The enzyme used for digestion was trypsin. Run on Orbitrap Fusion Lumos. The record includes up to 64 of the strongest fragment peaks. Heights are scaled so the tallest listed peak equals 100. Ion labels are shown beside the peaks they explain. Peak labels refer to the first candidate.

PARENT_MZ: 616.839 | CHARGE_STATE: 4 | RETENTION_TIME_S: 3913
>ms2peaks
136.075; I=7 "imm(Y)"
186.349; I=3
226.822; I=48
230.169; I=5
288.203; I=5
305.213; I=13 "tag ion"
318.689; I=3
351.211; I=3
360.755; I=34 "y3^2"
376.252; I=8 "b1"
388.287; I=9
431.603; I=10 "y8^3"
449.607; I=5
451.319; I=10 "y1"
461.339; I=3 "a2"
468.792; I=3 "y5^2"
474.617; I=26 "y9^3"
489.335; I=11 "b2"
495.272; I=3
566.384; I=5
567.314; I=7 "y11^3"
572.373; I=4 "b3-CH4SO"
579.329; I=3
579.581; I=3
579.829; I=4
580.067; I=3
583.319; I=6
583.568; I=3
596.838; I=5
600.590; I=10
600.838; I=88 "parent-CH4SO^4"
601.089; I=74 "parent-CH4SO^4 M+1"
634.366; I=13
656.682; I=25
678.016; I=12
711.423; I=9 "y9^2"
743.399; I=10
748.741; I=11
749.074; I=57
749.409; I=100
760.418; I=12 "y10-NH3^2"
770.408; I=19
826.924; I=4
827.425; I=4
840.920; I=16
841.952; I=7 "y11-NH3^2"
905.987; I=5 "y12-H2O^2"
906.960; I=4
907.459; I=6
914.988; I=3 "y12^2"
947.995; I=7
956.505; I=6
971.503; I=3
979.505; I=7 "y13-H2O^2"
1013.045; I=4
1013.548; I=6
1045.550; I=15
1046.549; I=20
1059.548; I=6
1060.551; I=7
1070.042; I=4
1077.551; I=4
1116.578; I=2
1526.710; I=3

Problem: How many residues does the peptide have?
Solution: 15 residues long.

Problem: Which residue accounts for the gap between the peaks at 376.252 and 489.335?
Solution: Observed difference: 113.083. Matching residue: leucine or isoleucine (L/I). Residue mass: 113.084.

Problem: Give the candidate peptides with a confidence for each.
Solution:
1) [+304.2071]-ALM[+15.9949]EYDESLRSELRK[+304.2071] [0.99]

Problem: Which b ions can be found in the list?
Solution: b1 and b2.